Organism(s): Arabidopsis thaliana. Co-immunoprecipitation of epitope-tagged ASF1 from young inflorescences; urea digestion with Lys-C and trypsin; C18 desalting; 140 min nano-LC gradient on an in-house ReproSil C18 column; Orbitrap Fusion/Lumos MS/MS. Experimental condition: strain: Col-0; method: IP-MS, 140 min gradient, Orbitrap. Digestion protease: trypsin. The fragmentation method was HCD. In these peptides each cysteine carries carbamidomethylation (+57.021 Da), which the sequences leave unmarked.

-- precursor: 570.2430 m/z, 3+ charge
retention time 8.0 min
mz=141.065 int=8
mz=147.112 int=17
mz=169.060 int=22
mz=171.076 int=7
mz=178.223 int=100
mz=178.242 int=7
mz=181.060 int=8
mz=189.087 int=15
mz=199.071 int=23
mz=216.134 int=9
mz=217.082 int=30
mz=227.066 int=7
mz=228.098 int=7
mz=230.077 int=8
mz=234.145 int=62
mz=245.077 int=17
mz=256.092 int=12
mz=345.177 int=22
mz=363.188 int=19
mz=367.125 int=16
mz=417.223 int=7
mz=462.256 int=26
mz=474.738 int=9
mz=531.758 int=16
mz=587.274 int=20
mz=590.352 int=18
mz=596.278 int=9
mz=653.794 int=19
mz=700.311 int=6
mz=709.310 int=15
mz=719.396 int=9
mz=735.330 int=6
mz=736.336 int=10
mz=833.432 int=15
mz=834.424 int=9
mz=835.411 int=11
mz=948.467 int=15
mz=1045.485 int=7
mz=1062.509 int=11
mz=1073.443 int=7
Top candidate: EGSEDENDNEKVESK [confident, 99%]
Molecular formula: C66H105N19O34
Monoisotopic mass: 1707.7071 Da
Mass error: +0.0 ppm
Share of listed intensity explained: 70%
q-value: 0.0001
Fragment annotation:
147.112	y1 +K
234.145	y2 +S
363.188	y3 +E
462.256	y4 +V
590.352	y5 +K
719.396	y6 +E
833.432	y7 +N
417.223	y7++
948.467	y8 +D
474.738	y8++
1062.509	y9 +N
531.758	y9++
596.278	y10++ +E
653.794	y11++ +D
216.134	y2-H2O
345.177	y3-H2O
1045.485	y9-NH3
587.274	y10-H2O++
709.310	y12-H2O++
169.060	b2-H2O
256.092	b3-H2O
189.087	int(SE-CO)
199.071	int(SE-H2O)
217.082	int(SE)
227.066	int(ED-H2O)
230.077	int(ND)
245.077	int(ED)